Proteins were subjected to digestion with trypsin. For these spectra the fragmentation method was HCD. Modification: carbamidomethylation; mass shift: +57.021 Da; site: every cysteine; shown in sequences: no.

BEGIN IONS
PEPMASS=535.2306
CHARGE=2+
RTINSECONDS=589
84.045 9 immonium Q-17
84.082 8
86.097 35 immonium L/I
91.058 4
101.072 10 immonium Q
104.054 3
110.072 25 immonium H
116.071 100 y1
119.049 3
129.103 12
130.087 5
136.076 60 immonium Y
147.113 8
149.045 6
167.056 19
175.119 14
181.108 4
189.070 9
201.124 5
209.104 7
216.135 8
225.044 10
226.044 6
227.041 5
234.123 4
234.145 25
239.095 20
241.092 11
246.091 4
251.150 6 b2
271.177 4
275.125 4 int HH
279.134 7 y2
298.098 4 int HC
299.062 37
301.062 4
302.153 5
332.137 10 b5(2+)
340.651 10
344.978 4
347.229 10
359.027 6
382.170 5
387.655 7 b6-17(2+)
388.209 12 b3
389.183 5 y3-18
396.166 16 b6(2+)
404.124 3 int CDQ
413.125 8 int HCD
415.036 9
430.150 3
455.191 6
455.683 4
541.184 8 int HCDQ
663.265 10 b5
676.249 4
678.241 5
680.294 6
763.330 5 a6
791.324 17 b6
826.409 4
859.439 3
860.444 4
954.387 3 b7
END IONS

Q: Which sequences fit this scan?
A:
1. IHHCDQYP | confident

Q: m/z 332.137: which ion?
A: Identity of m/z 332.137: b5(2+) - the first 5 residues (IHHCD), charge 2+.

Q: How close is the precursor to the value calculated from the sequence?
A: A theoretical m/z of 535.2296 puts the error at +1.8 ppm.

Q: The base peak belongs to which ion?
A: The peak at m/z 116.071 belongs to y1, i.e. the last residue (P), charge 1+.